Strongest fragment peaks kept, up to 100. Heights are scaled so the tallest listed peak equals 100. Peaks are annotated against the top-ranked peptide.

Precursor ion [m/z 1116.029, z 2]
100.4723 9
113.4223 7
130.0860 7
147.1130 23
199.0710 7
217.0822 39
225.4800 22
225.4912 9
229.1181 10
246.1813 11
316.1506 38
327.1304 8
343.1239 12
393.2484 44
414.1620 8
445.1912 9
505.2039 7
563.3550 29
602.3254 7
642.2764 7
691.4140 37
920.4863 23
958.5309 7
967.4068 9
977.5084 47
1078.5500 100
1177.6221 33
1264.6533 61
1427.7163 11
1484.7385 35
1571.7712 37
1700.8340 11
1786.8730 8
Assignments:
ion	m/z
y1-NH3	130.0860
y1	147.1130
b2-H2O	199.0710
b2	217.0822
int(VE)	229.1181
y2	246.1813
b3	316.1506
y3	393.2484
b4	445.1912
y5	563.3550
b7-H2O	642.2764
y6	691.4140
y9	920.4863
b10	967.4068
y10	977.5084
y11	1078.5500
y12	1177.6221
y13	1264.6533
y14	1427.7163
y15	1484.7385
y16	1571.7712
y19	1786.8730
Sequences that fit:
- TDVESGASGYSVTGGGDQGIFVK | near certain, 99%
Modifications: none | Chemical formula: C95H147N25O37 | Theoretical neutral mass: 2230.0390 Da | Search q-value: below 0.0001 | Protein: AHNAK nucleoprotein 2 (Ahnak2, A0A7N9VR94) | Organism: Mus musculus | Observed mass: 2230.043 Da | Order taken from the database: T1-D2, S5-A7, G15-D17, G19-I20

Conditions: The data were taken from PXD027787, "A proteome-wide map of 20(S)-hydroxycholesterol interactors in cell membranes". Sample: Mus musculus. enzyme=trypsin. For these spectra the fragmentation method was HCD.